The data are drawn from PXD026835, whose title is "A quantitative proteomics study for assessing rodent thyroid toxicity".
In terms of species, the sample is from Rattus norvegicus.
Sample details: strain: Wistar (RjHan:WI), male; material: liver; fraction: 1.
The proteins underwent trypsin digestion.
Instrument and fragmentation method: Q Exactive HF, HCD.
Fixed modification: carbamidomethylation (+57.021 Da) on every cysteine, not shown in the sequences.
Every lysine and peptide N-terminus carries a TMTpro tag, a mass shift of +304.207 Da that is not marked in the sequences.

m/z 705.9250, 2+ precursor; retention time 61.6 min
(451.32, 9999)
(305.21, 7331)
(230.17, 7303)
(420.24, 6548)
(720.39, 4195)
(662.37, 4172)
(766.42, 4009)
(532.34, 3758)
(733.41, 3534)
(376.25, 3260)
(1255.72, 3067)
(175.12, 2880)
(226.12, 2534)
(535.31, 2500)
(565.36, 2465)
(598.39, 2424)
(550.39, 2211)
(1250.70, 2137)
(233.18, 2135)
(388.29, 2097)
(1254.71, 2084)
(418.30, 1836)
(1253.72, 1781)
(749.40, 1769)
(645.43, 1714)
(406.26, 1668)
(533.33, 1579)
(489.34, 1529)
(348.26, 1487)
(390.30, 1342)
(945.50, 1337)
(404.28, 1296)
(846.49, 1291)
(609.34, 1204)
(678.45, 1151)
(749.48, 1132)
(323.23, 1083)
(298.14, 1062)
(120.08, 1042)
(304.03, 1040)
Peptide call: DIEALNK (confidence 0.99)
Calculated mass: 1409.8375 Da
Error: -1.5 ppm
Share of listed intensity explained: 37%
Source protein: Aldo-keto reductase family 1 member D1 (Akr1d1, P31210)
Protein's organism: Rattus norvegicus
Precursor neutral mass: 1409.835 Da
Order taken from the database: none
Labelled peaks: [(451.32, "y1"), (305.21, "tag ion"), (420.24, "b1"), (662.37, "b3"), (733.41, "b4"), (565.36, "y2"), (533.33, "b2"), (846.49, "b5"), (678.45, "y3"), (749.48, "y4")]